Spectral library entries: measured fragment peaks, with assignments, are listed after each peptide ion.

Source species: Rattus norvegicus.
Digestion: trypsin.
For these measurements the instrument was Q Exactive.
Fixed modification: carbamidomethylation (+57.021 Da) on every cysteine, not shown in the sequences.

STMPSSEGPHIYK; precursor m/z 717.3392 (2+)
120.0800 = 87
129.1025 = 392 = y1-H2O
130.0865 = 180 = y1-NH3
136.0750 = 184 = Imm-Y
143.0810 = 129
147.1129 = 369 = y1
157.0973 = 135
161.0910 = 164 = a2
171.0759 = 217 = b2-H2O
173.1274 = 132
175.1178 = 197
185.0931 = 122
189.0861 = 403 = b2
201.1220 = 145
249.1583 = 122
270.1804 = 129
302.1164 = 221 = b3-H2O
310.1751 = 280 = y2
315.2005 = 430
344.1428 = 156
358.2093 = 147
557.7763 = 258 = y10++
657.3668 = 126 = y5
664.2950 = 82
692.2899 = 266
714.3889 = 277 = y6
777.3881 = 139
805.3838 = 285
930.4614 = 292 = y8
968.4547 = 124
1017.4934 = 419 = y9
1096.5312 = 122 = y10-H2O
1114.5460 = 1000 = y10
1120.5403 = 123
Conf.: 99%

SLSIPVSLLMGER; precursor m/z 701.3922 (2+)
120.0804 = 141
129.1028 = 62
136.0751 = 44
147.1129 = 33
159.0906 = 18
169.1334 = 127 = int PV-CO
173.1282 = 407 = a2
175.1182 = 107 = y1
183.1117 = 27 = b2-H2O
197.1292 = 55 = int PV
201.1224 = 277 = b2
233.1629 = 18
270.1426 = 487 = b3-H2O
271.1492 = 36
284.1621 = 42 = int PVS
288.1574 = 208 = b3
355.2351 = 47
361.1835 = 25 = y3
379.2335 = 22
383.2313 = 53 = b4-H2O
397.2418 = 28
492.2202 = 32 = y4
501.2805 = 35 = y9++
510.3224 = 22
605.3044 = 60 = y5
718.3935 = 21 = y6
805.4269 = 171 = y7
904.4953 = 65 = y8
983.5172 = 19 = y9-H2O
984.5137 = 32 = y9-NH3
1001.5524 = 1000 = y9
1114.6213 = 22 = y10
1201.6686 = 98 = y11
Conf.: 99%

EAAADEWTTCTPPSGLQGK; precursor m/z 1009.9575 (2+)
129.1029 = 229 = y1-H2O
136.0751 = 86
138.0542 = 64
147.1132 = 91 = y1
159.0911 = 74 = Imm-W
175.1186 = 62
201.0875 = 87 = b2
204.1352 = 112 = y2
244.0921 = 88
245.0756 = 149 = int DE
254.1118 = 76 = b3-H2O
258.1089 = 71 = int AAD
272.1251 = 159 = b3
315.1638 = 81 = y3-NH3
325.1512 = 73 = b4-H2O
332.1936 = 113 = y3
350.1538 = 108
421.1893 = 71
440.1760 = 124 = b5-H2O
442.3029 = 156
502.2938 = 65 = y5
523.2142 = 135
569.2247 = 74 = b6-H2O
580.3098 = 80 = int PPSGLQ
587.2276 = 79 = b6
636.3053 = 126
640.4016 = 306
644.4337 = 96
655.3412 = 73
686.3896 = 123 = y7
783.4434 = 1000 = y8
884.4785 = 124 = y9
885.4979 = 71
1044.5079 = 103 = y10
1145.5684 = 164 = y11
1210.5726 = 68
1246.6069 = 219 = y12
1247.5874 = 122
1248.6079 = 76
1432.7152 = 74 = y13
Conf.: 99%

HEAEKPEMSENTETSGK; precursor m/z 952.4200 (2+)
126.0553 = 125
129.1022 = 293 = y1-H2O
138.0540 = 734
147.1127 = 83 = y1
168.0658 = 308
186.0763 = 119
204.0855 = 609
204.1348 = 105 = y2
215.1417 = 74
238.1632 = 70
239.1145 = 337 = a2
249.0946 = 170 = b2-H2O
267.1097 = 915 = b2
291.1639 = 349 = y3
320.1362 = 337 = b3-H2O
333.8422 = 115
338.1424 = 155 = b3
366.1376 = 122
392.2108 = 162 = y4
404.1954 = 344
467.1875 = 503 = b4
595.2865 = 691 = b5
736.3514 = 88 = y7
739.3557 = 85
912.3910 = 94
922.4081 = 87
950.7938 = 105
1291.5817 = 113
1309.5494 = 1000 = y12
1512.6143 = 116 = b13
1637.3138 = 102
1637.7539 = 350 = y15
Conf.: 99%